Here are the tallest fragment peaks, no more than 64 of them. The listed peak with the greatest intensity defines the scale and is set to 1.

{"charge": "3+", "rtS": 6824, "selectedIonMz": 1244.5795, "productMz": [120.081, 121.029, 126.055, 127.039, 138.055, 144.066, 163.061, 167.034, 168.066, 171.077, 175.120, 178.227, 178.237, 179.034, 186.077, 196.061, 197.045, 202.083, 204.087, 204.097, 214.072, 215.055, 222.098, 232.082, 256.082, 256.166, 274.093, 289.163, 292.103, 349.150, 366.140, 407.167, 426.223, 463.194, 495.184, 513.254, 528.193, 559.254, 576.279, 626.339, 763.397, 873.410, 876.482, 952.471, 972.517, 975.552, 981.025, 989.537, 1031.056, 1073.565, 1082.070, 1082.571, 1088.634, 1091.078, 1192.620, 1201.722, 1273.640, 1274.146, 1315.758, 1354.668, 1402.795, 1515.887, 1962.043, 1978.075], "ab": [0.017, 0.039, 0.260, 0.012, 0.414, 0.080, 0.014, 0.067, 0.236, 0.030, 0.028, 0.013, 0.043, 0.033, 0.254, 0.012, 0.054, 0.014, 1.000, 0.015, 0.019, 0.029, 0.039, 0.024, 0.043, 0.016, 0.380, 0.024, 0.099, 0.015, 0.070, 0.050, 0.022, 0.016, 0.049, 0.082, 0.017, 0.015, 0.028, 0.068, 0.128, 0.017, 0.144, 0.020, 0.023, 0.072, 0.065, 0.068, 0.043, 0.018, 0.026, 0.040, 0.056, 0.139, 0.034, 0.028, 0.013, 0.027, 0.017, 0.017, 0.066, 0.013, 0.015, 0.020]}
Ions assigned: 204.087 = oxonium HexNAc, 138.055 = oxonium HexNAc fragment, 186.077 = oxonium HexNAc-H2O, 168.066 = oxonium HexNAc-2H2O, 876.482 = y7, 1091.078 = Y1^2, 763.397 = y6, 513.254 = y4, 144.066 = oxonium HexNAc fragment, 975.552 = y8, 366.140 = oxonium HexHexNAc, 989.537 = Y0^2, 626.339 = y5, 1402.795 = y12, 1088.634 = y9, 1192.620 = Y2^2, 1201.722 = y10, 576.279 = b5, 175.120 = y1, 1274.146 = Y3^2 iso1, 289.163 = y2, 426.223 = y3, 1978.075 = Y0, 528.193 = oxonium Hex2HexNAc, 873.410 = b8-NH3, 1315.758 = y11, 120.081 = imm F, 1354.668 = Y4^2, 463.194 = b4, 349.150 = b3, 559.254 = b5-NH3, 202.083 = b2, 1273.640 = Y3^2, 1515.887 = y13
Best hit: NSFNISNLLVLHLSHNR with an N-glycan of about 1753 Da, composition not settled, taking the precursor as the M+1 isotope peak
Confidence: 0.90
Other possibilities: -
Precursor neutral mass: 3730.717 Da

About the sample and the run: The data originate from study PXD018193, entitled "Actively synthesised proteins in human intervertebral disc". The sample analysed here came from Homo sapiens. Disc explants cultured 7 days in hypoxia with Arg6/Lys4 SILAC medium; pulverised, GuHCl extraction, ethanol precipitation, TCEP/iodoacetamide, Trypsin/LysC digestion; nanoLC C18 50 cm, Orbitrap Fusion Lumos positive DDA HCD. The sample: material: annulus fibrosus; clinical group: adolescent idiopathic scoliosis (young, non-degenerated); treatment: ex vivo explant culture with heavy arginine and lysine in hypoxia (1% oxygen); time: 7 days; medium: arginine- and lysine-free alpha-MEM with 10% dialysed FBS, Arg6 and Lys4. Protein cleavage by trypsin. The spectra come from Orbitrap Fusion Lumos, and fragmentation was by HCD.